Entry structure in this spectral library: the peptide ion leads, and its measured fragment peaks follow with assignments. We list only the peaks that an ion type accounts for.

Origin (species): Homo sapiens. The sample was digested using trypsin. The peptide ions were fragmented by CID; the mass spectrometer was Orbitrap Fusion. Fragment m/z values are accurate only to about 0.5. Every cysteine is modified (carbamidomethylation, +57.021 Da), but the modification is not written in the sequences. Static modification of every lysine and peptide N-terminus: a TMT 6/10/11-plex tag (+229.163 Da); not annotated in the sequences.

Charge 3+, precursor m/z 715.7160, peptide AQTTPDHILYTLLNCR
449.1 [26.8%] (y(3))
490.9 [100.0%] (b(7)++)
547.5 [96.6%] (b(8)++)
562.2 [46.4%] (y(4))
563.1 [20.0%] (y(4) M+1)
604.1 [96.3%] (b(9)++)
675.3 [29.9%] (y(5))
776.4 [35.9%] (y(6))
849.2 [34.4%] (b(13)++)
939.3 [36.9%] (y(7))
940.5 [24.2%] (y(7) M+1)
1052.5 [61.0%] (y(8))
1053.5 [33.1%] (y(8) M+1)
Match probability: 0.99

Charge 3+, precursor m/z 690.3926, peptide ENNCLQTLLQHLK
376.2 [79.1%] (y(1))
489.4 [95.8%] (y(2))
536.3 [99.5%] (b(7)-H2O++)
545.3 [80.9%] (b(7)++)
592.8 [73.6%] (b(8)-H2O++)
626.4 [98.1%] (y(3))
627.5 [37.6%] (y(3) M+1)
684.6 [42.3%] (precursor-H2O+++)
754.3 [100.0%] (y(4))
790.9 [72.9%] (b(11)++)
867.4 [52.2%] (y(5))
Match probability: 0.99

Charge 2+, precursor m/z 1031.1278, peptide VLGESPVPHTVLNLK
329.1 [10.4%] (b(1))
603.3 [12.0%] (y(3))
628.3 [30.8%] (b(4))
715.4 [33.5%] (b(5))
716.5 [18.0%] (y(4))
815.6 [8.8%] (y(5))
867.1 [10.8%] (y(14)++)
883.5 [9.4%] (a(7))
911.5 [62.7%] (b(7))
916.7 [18.5%] (y(6))
1022.2 [27.0%] (precursor-H2O++)
1145.5 [10.1%] (b(9))
1150.7 [100.0%] (y(8))
1151.5 [15.7%] (y(8) M+1)
1246.7 [11.8%] (b(10))
1345.7 [10.3%] (b(11))
1346.8 [53.7%] (y(10))
1433.9 [32.3%] (y(11))
1458.7 [13.7%] (b(12))
1619.9 [13.0%] (y(13))
1686.0 [9.5%] (b(14))
1732.9 [9.7%] (y(14))
Match probability: 0.99